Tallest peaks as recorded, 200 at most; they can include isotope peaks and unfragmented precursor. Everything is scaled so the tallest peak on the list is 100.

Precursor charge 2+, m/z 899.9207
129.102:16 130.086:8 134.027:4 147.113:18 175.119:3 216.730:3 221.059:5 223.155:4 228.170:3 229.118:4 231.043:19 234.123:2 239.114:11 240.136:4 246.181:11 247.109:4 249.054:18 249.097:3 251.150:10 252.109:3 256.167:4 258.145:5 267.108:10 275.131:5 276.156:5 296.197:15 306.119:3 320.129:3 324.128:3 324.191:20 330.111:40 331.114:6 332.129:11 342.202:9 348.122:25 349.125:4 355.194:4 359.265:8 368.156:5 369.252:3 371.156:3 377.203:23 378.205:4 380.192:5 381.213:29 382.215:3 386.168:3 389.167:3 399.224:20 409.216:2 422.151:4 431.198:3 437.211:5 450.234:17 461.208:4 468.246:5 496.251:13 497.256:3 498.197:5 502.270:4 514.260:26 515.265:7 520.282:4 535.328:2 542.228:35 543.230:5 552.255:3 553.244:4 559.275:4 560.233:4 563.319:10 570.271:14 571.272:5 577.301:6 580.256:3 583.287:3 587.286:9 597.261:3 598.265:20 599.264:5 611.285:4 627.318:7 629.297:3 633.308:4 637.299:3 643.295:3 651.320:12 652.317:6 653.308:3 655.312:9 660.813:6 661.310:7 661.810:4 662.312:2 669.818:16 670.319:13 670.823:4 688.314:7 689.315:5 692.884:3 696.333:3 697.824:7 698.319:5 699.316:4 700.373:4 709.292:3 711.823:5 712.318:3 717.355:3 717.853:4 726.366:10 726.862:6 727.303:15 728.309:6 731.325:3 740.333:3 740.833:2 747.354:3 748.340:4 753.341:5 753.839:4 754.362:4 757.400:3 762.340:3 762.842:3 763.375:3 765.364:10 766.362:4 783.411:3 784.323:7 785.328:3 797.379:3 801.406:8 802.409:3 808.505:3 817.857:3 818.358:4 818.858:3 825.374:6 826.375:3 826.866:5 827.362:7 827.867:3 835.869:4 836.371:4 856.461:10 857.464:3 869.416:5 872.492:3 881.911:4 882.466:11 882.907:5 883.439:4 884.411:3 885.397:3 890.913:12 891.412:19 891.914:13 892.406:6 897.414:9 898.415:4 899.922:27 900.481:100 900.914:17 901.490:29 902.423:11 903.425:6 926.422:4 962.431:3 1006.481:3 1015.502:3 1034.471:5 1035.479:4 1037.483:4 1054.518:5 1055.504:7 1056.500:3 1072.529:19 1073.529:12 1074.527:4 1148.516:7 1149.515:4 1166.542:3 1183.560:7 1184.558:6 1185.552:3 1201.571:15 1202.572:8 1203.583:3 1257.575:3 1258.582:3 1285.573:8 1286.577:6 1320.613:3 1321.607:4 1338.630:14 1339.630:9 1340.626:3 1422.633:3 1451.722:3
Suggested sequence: C[+58.0055]SVLHEGLHNHHTEK
Confidence: probable
Alternative assignments: none
Neutral mass: 1797.827 Da
Peak labels:
129.102 → y(1)-H2O
130.086 → y(1)-NH3
134.027 → a(1)
147.113 → y(1)
221.059 → a(2)
223.155 → internal-LH-CO
231.043 → b(2)-H2O
239.114 → internal-HT
249.054 → b(2)
249.097 → internal-HE-H2O
251.150 → internal-LH
252.109 → internal-HN
258.145 → y(2)-H2O
267.108 → internal-HE
276.156 → y(2)
306.119 → internal-HEG-H2O
320.129 → a(3)
324.128 → internal-HEG
330.111 → b(3)-H2O
331.114 → b(3)-H2O 13C
348.122 → b(3)
349.125 → b(3) 13C
368.156 → internal-HTE
377.203 → y(3)
378.205 → y(3) 13C
380.192 → internal-LHE
389.167 → internal-HNH
437.211 → internal-LHEG
461.208 → b(4)
496.251 → y(4)-H2O
497.256 → y(4)-H2O 13C
514.260 → y(4)
515.265 → y(4) 13C
570.271 → a(5)
571.272 → a(5) 13C
580.256 → b(5)-H2O
598.265 → b(5)
599.264 → b(5) 13C
633.308 → y(5)-H2O
643.295 → b(11)^2
651.320 → y(5)
652.317 → y(5) 13C
660.813 → y(11)-H2O^2
661.310 → y(11)-NH3^2
661.810 → y(11)-NH3^2 13C
662.312 → y(11)-NH3^2 13C2
669.818 → y(11)^2
670.319 → y(11)^2 13C
670.823 → y(11)^2 13C2
699.316 → a(6)
709.292 → b(6)-H2O
711.823 → b(12)^2
712.318 → b(12)^2 13C
717.355 → y(12)-H2O^2
717.853 → y(12)-NH3^2
726.366 → y(12)^2
726.862 → y(12)^2 13C
727.303 → b(6)
728.309 → b(6) 13C
747.354 → y(6)-H2O
748.340 → y(6)-NH3
753.341 → b(13)-H2O^2
753.839 → b(13)-H2O^2 13C
762.340 → b(13)^2
762.842 → b(13)^2 13C
765.364 → y(6)
766.362 → y(6) 13C
784.323 → b(7)
785.328 → b(7) 13C
817.857 → b(14)-H2O^2
818.358 → b(14)-NH3^2
818.858 → b(14)-NH3^2 13C
826.866 → b(14)^2
827.362 → b(14)^2 13C
827.867 → b(14)^2 13C2
869.416 → a(8)
884.411 → y(7)-H2O
885.397 → y(7)-NH3
890.913 → parent-H2O^2
891.412 → parent-NH3^2
891.914 → parent-NH3^2 13C
897.414 → b(8)
898.415 → b(8) 13C
899.922 → parent^2
902.423 → y(7)
903.425 → y(7) 13C
1006.481 → a(9)
1015.502 → y(8)
1034.471 → b(9)
1035.479 → b(9) 13C
1054.518 → y(9)-H2O
1055.504 → y(9)-NH3
1056.500 → y(9)-NH3 13C
1072.529 → y(9)
1073.529 → y(9) 13C
1074.527 → y(9) 13C2
1148.516 → b(10)
1149.515 → b(10) 13C
1183.560 → y(10)-H2O
1184.558 → y(10)-H2O 13C
1185.552 → y(10)-H2O 13C2
1201.571 → y(10)
1202.572 → y(10) 13C
1203.583 → y(10) 13C2
1257.575 → a(11)
1258.582 → a(11) 13C
1285.573 → b(11)
1286.577 → b(11) 13C
1320.613 → y(11)-H2O
1321.607 → y(11)-NH3
1338.630 → y(11)
1339.630 → y(11) 13C
1340.626 → y(11) 13C2
1422.633 → b(12)
1451.722 → y(12)

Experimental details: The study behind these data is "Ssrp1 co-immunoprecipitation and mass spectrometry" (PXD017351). The sample was obtained from Mus musculus. Experimental condition: strain: E14 embryonic stem cells; material: cells; treatment: bait: 3HA-Ssrp1; extract: anti-HA immunoprecipitation. Proteins were digested with trypsin. Acquisition: HCD on Q Exactive.